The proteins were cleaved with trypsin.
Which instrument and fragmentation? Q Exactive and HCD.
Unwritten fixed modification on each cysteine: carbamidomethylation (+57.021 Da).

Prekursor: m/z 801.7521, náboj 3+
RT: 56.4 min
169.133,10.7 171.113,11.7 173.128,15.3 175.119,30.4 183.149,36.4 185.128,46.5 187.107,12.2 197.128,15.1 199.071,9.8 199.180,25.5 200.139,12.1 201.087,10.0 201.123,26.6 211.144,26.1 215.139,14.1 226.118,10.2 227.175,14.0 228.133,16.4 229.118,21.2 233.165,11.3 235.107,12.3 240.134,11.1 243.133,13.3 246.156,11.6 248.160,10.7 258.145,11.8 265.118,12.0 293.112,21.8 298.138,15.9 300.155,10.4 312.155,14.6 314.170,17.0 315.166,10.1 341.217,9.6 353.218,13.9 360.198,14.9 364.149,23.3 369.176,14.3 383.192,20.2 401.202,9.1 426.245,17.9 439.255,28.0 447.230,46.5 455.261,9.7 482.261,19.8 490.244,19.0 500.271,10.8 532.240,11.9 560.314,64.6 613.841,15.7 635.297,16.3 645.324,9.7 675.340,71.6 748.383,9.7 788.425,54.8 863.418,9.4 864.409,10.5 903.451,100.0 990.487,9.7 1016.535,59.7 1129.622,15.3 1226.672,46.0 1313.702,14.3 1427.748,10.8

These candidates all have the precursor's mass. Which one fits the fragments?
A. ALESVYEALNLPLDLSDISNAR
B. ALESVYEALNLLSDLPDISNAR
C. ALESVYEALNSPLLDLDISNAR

C, sequence ALESVYEALNSPLLDLDISNAR. Count the b and y ions that match: 14 for A, 13 for B and 19 for C.

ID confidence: secure
Fragment assignments: 173.128 [int. IS-CO], 175.119 [y1], 183.149 [int. PL-CO], 185.128 [b2], 187.107 [int. SV], 199.180 [int. LL-CO], 200.139 [int. LN-CO], 201.087 [int. EA], 201.123 [int. IS], 211.144 [int. PL], 215.139 [int. LE-CO], 227.175 [int. LL], 228.133 [int. LN], 229.118 [int. LD], 243.133 [int. LE], 246.156 [y2], 265.118 [int. YE-CO], 293.112 [int. YE], 314.170 [b3], 315.166 [int. LNS], 360.198 [y3], 364.149 [int. YEA], 383.192 [b4-H2O], 401.202 [b4], 439.255 [int. PLLD], 447.230 [y4], 482.261 [b5-H2O], 500.271 [b5], 560.314 [y5], 613.841 [y11^2], 645.324 [b6-H2O], 675.340 [y6], 788.425 [y7], 863.418 [b8], 903.451 [y8], 1016.535 [y9], 1129.622 [y10], 1226.672 [y11], 1313.702 [y12], 1427.748 [y13]